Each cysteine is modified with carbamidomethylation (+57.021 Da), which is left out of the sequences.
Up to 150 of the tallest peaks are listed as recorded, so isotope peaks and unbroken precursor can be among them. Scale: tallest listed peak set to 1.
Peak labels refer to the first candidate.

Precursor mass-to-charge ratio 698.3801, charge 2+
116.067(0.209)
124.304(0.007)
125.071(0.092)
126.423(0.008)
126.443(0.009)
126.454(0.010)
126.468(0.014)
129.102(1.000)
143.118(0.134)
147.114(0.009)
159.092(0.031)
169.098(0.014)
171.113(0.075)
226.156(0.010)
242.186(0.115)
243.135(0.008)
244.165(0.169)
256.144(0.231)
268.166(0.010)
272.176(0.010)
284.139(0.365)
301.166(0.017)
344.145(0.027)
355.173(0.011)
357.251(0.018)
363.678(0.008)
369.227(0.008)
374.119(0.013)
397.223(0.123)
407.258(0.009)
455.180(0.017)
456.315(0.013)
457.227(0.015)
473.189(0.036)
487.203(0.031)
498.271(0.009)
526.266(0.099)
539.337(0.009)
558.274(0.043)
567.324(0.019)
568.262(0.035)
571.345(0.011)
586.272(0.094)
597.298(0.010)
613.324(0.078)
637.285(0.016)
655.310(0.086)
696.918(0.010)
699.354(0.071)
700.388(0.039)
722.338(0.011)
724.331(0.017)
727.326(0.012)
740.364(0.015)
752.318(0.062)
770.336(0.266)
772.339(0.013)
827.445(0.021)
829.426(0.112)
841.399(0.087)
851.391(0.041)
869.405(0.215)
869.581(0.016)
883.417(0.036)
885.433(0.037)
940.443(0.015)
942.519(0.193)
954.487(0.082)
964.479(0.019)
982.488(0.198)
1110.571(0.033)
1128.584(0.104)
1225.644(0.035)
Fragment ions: {"244.165": "y2 +KP", "357.251": "y3 +L", "456.315": "y4 +V", "571.345": "y5 +D", "700.388": "y6 +E", "829.426": "y7 +E", "942.519": "y8 +L", "1128.584": "y9 +W", "1225.644": "y10 +P", "613.324": "y10++", "171.113": "b2 +VA", "268.166": "b3 +P", "567.324": "b5 +WL", "940.443": "b8 +EED", "226.156": "y2-H2O", "1110.571": "y9-H2O", "143.118": "a2", "539.337": "a5", "344.145": "int EDV", "374.119": "int EED", "397.223": "int PWL", "457.227": "int EDVL", "473.189": "int EEDV", "487.203": "int LEED", "526.266": "int PWLE", "655.310": "int PWLEE", "770.336": "int PWLEED", "159.092": "imm(W)"}
Proposed sequence: VAPWLEEDVLKP, firm
Mass error: +0.8 ppm
Explained intensity: 35%
Bonds covered: 9 of 11
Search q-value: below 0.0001
Protein: SGNH hydrolase-type esterase domain-containing protein (SMACR_08835, A0A8S8ZB01)
Location: 294-305

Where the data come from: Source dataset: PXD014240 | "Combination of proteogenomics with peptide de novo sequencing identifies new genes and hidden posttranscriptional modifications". The sample was sourced from Sordaria macrospora. Sample details: strain: R19027 (wild type); genotype: wild type; genome: PRJNA391581; material: mycelium; time: 7 days; medium: BMM liquid medium; method: trypsin digestion, pH 8. Peptides were generated by digestion with trypsin.